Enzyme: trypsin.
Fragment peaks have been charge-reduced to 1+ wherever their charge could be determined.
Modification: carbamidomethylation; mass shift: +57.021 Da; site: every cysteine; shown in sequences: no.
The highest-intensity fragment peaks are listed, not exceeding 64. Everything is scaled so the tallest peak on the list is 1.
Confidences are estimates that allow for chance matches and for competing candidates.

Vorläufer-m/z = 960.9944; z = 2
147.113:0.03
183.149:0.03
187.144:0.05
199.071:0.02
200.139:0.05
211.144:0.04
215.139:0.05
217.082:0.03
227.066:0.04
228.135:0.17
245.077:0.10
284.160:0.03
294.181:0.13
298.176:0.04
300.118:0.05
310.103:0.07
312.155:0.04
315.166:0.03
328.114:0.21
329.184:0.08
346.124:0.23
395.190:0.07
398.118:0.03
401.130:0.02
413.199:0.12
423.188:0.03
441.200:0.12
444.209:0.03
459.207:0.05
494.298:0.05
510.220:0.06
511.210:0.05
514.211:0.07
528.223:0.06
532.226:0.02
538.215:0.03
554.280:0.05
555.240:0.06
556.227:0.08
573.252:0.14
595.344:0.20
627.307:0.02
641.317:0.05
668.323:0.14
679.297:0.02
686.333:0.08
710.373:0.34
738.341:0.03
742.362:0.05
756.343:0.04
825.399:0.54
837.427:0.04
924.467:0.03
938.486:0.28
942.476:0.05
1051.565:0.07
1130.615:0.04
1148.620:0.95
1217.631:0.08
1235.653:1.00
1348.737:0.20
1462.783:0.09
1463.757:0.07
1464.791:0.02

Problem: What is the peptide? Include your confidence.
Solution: EDTLNISPILN(deam)DTSIFK
P(correct): 0.99

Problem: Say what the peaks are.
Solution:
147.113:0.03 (y1)
183.149:0.03 (internal PI-CO)
187.144:0.05 (internal TL-CO)
199.071:0.02 (?)
200.139:0.05 (internal LN-CO)
211.144:0.04 (internal PI)
215.139:0.05 (internal TL)
217.082:0.03 (a2)
227.066:0.04 (b2-H2O)
228.135:0.17 (internal LN)
245.077:0.10 (b2)
284.160:0.03 (?)
294.181:0.13 (y2)
298.176:0.04 (internal ISP)
300.118:0.05 (?)
310.103:0.07 (?)
312.155:0.04 (?)
315.166:0.03 (internal NIS)
328.114:0.21 (b3-H2O)
329.184:0.08 (internal TLN)
346.124:0.23 (b3)
395.190:0.07 (?)
398.118:0.03 (?)
401.130:0.02 (?)
413.199:0.12 (?)
423.188:0.03 (?)
441.200:0.12 (b4-H2O)
444.209:0.03 (internal DTLN)
459.207:0.05 (b4)
494.298:0.05 (y4)
510.220:0.06 (?)
511.210:0.05 (?)
514.211:0.07 (?)
528.223:0.06 (?)
532.226:0.02 (?)
538.215:0.03 (?)
554.280:0.05 (internal PILN(deam)D)
555.240:0.06 (b5-H2O)
556.227:0.08 (b5-NH3)
573.252:0.14 (b5)
595.344:0.20 (y5)
627.307:0.02 (?)
641.317:0.05 (?)
668.323:0.14 (b6-H2O)
679.297:0.02 (?)
686.333:0.08 (b6)
710.373:0.34 (y6)
738.341:0.03 (?)
742.362:0.05 (?)
756.343:0.04 (b7-NH3)
825.399:0.54 (y7)
837.427:0.04 (?)
924.467:0.03 (?)
938.486:0.28 (y8)
942.476:0.05 (?)
1051.565:0.07 (y9)
1130.615:0.04 (y10-H2O)
1148.620:0.95 (y10)
1217.631:0.08 (y11-H2O)
1235.653:1.00 (y11)
1348.737:0.20 (y12)
1462.783:0.09 (y13)
1463.757:0.07 (?)
1464.791:0.02 (?)

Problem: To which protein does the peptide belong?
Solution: Nuclear pore complex protein (LOC113505821, A0A7E5WVA0, Trichoplusia ni), residues 31 to 47.

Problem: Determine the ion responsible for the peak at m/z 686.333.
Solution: The identity of the m/z 686.333 peak is b6: the first 6 residues (EDTLNI), charge 1+.